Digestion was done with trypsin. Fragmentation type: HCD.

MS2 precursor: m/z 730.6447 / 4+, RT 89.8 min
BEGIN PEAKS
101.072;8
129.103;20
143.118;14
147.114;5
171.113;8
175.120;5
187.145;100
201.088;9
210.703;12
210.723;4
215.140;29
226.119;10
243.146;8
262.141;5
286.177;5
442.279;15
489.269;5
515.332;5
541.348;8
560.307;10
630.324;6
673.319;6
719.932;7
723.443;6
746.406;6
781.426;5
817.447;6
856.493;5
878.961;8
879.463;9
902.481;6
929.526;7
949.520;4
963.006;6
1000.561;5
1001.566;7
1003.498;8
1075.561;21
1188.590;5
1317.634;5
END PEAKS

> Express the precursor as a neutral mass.
2918.550 Da, obtained as 4 × (m/z − 1.00728).

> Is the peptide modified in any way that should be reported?
The answer is no.

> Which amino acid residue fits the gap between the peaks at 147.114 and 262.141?
The step is 115.027; aspartate (D) has residue mass 115.027 and matches it.

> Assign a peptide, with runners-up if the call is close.
  TIAELNKPGAPAPTLKENAGEASVANLDK (prob. 0.99)

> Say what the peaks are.
187.145 is a_2; 215.140 is b_2; 1075.561 is y_22²⁺; 129.103 is y_1-H2O; 143.118 is internal VA-CO; 226.119 is internal PGA; 560.307 is y_5; 879.463 is y_17²⁺+i; 201.088 is internal AE; 878.961 is y_17²⁺; 243.146 is internal NK; 171.113 is internal VA; 746.406 is y_7; 902.481 is y_27³⁺; 817.447 is y_8; 963.006 is y_19²⁺; 1188.590 is y_12; 286.177 is b_3; 1317.634 is y_13; 147.114 is y_1; 262.141 is y_2; 489.269 is y_4

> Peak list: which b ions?
b2 and b3.

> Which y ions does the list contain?
y1, y2, y4, y5, y7, y8, y12, y13, y17, y19, y22 and y27.